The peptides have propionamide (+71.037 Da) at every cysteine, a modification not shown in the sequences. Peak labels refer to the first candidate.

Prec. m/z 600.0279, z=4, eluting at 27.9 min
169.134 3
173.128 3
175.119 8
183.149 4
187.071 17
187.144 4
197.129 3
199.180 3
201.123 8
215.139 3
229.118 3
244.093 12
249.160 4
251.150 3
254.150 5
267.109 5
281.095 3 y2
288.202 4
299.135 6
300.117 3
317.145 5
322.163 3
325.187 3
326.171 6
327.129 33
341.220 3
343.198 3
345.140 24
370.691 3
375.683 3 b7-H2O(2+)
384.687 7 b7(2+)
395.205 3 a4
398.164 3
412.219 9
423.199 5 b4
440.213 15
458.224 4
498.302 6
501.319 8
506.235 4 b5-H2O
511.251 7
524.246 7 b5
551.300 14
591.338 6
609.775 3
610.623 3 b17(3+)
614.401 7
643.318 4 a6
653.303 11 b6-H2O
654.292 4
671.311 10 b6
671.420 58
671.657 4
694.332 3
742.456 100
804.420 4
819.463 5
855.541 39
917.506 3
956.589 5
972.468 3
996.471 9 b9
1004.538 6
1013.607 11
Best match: GDIHTFPLDLSNSAHHSLSSMM, 90%
Elemental formula: C102H157N29O34S2 | Calculated monoisotopic mass: 2396.0889 Da | Cleavages seen: 7 of 21 | Cleavage: one end was not made by the enzyme

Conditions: Enzyme used for proteolysis: trypsin. The instrument was Orbitrap Exploris 240, and the fragmentation method was HCD.